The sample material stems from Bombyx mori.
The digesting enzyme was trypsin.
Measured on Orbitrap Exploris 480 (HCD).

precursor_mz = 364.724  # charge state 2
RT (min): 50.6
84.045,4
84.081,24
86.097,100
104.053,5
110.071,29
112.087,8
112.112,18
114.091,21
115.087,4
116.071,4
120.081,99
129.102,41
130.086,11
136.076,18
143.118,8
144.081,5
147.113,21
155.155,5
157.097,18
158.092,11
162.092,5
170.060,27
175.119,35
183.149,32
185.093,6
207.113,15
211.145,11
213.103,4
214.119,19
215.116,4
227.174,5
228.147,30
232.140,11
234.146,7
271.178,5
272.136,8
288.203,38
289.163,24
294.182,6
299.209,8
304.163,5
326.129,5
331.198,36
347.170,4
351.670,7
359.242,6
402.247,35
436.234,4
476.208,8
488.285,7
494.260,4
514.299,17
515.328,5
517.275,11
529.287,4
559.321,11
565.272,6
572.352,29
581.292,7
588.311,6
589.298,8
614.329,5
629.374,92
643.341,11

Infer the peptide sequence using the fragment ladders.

Precursor (2+) at m/z 364.724: neutral mass 727.433 Da.

y series | from C-terminus | start H2O + H+ (19.018):
y1 175.119: +156.101 = R
y2 232.140: +57.021 = G
y3 289.163: +57.023 = G
y4 402.247: +113.084 = L/I
y5 515.328: +113.081 = L/I
y6 572.352: +57.024 = G
y7 629.374: +57.022 = G
Whole peptide (MH+) minus the last y ion: 99.07 = V

b-ion ladder, read starting at the N-terminus, from a single proton (1.007):
b(n) 157.097: +156.090 = perhaps R, or G + V (order unknown)
b(n) 214.119: +57.022 = G

The sequence assigned to this spectrum is VGGLLGGR, and its computed mass is 727.434 Da. Telling L from I takes more than these masses.

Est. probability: 99%
Peaks accounted for: 86.097: imm(L/I) | 629.374: y7 | 129.102: a2 | 402.247: y4 | 175.119: y1 | 572.352: y6 | 289.163: y3 | 214.119: b3 | 157.097: b2 | 158.092: y1-NH3 | 232.140: y2 | 272.136: y3-NH3 | 112.087: imm(R-NH3) | 515.328: y5 | 215.116: y2-NH3